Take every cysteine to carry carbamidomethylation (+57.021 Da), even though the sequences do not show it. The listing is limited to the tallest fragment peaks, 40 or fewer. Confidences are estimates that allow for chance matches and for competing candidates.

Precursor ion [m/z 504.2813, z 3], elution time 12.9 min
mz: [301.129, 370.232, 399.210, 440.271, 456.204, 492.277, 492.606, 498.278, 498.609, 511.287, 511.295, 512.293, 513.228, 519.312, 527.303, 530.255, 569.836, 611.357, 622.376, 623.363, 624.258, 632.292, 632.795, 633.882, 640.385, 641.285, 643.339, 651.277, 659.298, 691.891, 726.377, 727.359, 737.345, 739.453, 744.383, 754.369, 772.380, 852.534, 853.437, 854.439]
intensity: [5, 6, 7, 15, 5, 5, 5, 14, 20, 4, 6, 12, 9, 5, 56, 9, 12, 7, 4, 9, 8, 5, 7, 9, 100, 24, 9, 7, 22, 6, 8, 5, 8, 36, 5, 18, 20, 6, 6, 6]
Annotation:
y3 +HRK	440.271
y4 +S	527.303
y5 +L	640.385
y6 +V	739.453
y6²⁺	370.232
y7 +L	852.534
y9²⁺ +GQ	519.312
y10²⁺ +T	569.836
y11²⁺ +K	633.882
b6	659.298
b7 +L	772.380
y5-H2O	622.376
y5-NH3	623.363
b4-H2O	456.204
b5-H2O	513.228
b6-H2O	641.285
b7-H2O	754.369
b8-H2O	853.437
a7	744.383
precursor-H2O³⁺	498.278
precursor-NH3³⁺	498.609
b8-H2O isotope	854.439
Peptide candidates:
1. EDKTGQLVLSHRK	99%
PTMs: none; Molecular formula: C64H111N21O21; Mass error: -2.8 ppm; Matched intensity: 77%; Bonds covered: 8 of 12; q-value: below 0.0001; Observed mass: 1509.822 Da

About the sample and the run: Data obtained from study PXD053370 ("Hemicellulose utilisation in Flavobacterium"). The specimen is from Flavobacterium sp. F52. Sample details: strain: DSM2064 (UW101); material: whole cells; medium: minimal A medium with glucose. Proteolytic enzyme: trypsin. Tandem mass spectra were obtained on Orbitrap Fusion.